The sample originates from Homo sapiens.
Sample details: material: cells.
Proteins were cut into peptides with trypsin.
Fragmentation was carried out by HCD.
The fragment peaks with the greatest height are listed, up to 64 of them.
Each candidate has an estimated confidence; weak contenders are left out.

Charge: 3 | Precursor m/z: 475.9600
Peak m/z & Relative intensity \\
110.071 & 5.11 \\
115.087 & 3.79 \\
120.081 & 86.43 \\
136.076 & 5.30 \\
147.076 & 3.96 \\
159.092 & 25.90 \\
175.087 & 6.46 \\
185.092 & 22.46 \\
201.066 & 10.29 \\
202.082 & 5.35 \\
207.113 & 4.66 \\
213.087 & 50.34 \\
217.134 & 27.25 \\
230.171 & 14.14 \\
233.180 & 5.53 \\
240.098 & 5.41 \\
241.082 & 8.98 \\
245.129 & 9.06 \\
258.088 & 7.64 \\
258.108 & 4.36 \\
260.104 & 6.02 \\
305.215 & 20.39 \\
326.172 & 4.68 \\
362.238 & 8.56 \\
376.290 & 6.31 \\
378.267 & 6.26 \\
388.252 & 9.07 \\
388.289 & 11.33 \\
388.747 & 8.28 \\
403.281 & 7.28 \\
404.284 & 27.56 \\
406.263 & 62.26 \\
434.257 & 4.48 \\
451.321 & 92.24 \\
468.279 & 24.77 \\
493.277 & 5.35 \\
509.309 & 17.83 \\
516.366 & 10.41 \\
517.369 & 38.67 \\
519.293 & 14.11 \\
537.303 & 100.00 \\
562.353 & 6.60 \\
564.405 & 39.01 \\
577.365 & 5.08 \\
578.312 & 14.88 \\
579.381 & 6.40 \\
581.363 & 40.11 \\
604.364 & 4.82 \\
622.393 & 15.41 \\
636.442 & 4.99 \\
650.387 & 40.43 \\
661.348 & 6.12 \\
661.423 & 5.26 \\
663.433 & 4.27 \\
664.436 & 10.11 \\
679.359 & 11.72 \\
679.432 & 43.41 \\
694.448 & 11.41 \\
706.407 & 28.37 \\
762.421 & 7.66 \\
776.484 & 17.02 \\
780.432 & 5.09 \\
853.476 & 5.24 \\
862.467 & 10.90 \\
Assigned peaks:
- y1 +K[+304.2071], 451.321
- y2 +L, 564.405
- y3 +D, 679.432
- y4 +P, 776.484
- y4(2+), 388.747
- b1 +[+304.2071]-T, 406.263
- b2 +M, 537.303
- b3 +L, 650.387
- b5 +PD, 862.467
- y3-18, 661.423
- b2-18, 519.293
- a1, 378.267
- a2, 509.309
- a3, 622.393
- internal PD-28, 185.092
- internal PD, 213.087
- internal LPD, 326.172
- intact tag, 305.215
Putative peptide: [+304.2071]-TMLPDLK[+304.2071] (confidence 0.99)
Molecular formula: C52[13C]14H114N10[15N]4O17S | Theoretical neutral mass: 1424.8558 Da | Precursor mass error: +1.6 ppm | Share of listed intensity explained: 50% | Species: Homo sapiens